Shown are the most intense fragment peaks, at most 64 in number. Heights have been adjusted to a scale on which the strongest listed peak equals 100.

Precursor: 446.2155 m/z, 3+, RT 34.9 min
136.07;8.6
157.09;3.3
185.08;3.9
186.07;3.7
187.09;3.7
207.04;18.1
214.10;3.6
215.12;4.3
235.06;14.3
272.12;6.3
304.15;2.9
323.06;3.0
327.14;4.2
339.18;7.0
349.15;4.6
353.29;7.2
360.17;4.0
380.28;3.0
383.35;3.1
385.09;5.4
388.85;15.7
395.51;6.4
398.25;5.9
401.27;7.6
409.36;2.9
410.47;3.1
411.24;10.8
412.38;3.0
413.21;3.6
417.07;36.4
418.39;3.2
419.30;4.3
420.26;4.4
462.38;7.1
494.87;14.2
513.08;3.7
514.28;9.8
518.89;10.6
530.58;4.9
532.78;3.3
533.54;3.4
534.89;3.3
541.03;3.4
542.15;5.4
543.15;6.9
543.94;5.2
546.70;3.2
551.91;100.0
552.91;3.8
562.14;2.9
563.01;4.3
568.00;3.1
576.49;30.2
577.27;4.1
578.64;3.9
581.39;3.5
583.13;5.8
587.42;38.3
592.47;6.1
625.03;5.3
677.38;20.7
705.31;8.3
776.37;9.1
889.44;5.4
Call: YANVIAYDHS(fo)R
Posterior probability: 0.85
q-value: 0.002
Assigned peaks:
551.91: y9++
587.42: y10++
207.04: a2
388.85: y6++
235.06: b2
494.87: y8++
776.37: y6
136.07: imm. Y
705.31: y5
353.29: y5++
542.15: y4
889.44: y7
349.15: b3

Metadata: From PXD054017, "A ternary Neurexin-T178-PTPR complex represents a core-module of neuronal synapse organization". Organisms in this study: Mus musculus and Rattus norvegicus. Sample details: material: brain membrane fraction; treatment: affinity purification with anti-NRX1-3; method: Orbitrap Elite, CID top10. The sample was digested using trypsin. Fragmentation was carried out by CID. Fragment masses are of low resolution, good to about 0.5 m/z.